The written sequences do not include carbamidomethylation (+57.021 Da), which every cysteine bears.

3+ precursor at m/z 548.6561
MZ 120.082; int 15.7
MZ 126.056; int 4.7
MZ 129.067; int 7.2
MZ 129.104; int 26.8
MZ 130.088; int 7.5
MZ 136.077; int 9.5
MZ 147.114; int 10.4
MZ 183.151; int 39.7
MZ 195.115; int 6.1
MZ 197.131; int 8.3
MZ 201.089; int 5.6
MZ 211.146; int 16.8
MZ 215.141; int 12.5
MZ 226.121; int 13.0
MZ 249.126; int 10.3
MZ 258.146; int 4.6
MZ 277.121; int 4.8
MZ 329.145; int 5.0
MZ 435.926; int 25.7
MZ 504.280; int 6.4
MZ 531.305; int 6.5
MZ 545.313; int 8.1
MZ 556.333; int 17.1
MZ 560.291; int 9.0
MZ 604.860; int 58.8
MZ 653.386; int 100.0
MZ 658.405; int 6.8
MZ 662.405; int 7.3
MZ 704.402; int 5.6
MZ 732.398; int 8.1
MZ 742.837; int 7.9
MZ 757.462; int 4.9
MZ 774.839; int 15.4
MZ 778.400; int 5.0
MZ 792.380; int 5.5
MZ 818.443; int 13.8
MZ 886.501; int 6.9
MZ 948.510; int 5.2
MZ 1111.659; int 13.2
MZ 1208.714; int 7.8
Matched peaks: 147.114 = y1, 545.313 = y5, 757.462 = y7, 886.501 = y8, 1111.659 = y10, 556.333 = y10++, 1208.714 = y11, 604.860 = y11++, 653.386 = y12++, 129.067 = b2, 226.121 = b3, 129.104 = y1-H2O, 130.088 = y1-NH3, 183.151 = int(PL-CO), 195.115 = int(PP), 211.146 = int(PL), 258.146 = int(KE)
Best hit: GAPLPPPKEVINGNIK (confidence 99%)
PTMs: none
Source protein: Eukaryotic translation initiation factor 3 subunit G (EIF3G, O75821)
Location: 50-65
Measured neutral mass: 1642.946 Da
Order taken from the database: G1-A2, P7-K8, V10-I11, N12-I15

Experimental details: Biological source: Homo sapiens. Note that fragmentation was by HCD.